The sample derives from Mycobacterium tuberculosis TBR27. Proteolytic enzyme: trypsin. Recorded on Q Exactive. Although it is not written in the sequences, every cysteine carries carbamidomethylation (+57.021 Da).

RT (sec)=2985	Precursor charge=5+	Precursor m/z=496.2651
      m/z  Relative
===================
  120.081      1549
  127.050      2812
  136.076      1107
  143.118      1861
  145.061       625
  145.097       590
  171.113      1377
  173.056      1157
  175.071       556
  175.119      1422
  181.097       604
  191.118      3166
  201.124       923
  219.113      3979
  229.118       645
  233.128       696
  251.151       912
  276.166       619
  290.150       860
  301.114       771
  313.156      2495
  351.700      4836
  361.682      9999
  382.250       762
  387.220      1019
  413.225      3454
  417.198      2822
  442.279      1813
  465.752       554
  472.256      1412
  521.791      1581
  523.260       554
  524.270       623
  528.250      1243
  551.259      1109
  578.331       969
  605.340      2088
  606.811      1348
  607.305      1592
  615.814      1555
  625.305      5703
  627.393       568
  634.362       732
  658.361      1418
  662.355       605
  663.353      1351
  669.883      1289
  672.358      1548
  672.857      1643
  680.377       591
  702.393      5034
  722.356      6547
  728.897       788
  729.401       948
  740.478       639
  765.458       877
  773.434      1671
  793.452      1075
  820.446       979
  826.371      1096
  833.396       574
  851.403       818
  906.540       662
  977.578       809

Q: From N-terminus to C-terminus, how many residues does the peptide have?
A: Its length is 22 residues.

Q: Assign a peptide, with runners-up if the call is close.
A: GDQLHPLREPSLLAVEPPDHTR
ID confidence: very strong

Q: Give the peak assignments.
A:
  361.682 y6++
  722.356 y6+
  625.305 y5+
  413.225 y3+
  417.198 y7-H2O++
  313.156 y5++
  143.118 internal-AV-CO
  672.857 b12++ 13C
  607.305 b11-H2O++ 13C
  615.814 b11++
  672.358 b12++
  175.119 y1+
  171.113 internal-AV
  663.353 b12-H2O++
  606.811 b11-H2O++
  528.250 y4+
  173.056 b2+
  551.259 b5+
  729.401 b13++ 13C
  201.124 internal-SL
  251.151 internal-LH
  851.403 y7+
  728.897 b13++
  301.114 b3+
  229.118 internal-VE
  145.061 a2+
  276.166 y2+
  680.377 internal-PLREPS
  833.396 y7-H2O+
  523.260 a5+

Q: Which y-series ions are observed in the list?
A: y1, y2, y3, y4, y5, y6 and y7.

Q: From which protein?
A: Putative cytochrome P450 140 (cyp140, P9WPL9), residues 100 to 121.

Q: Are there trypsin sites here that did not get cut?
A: The peptide has 1, after R8.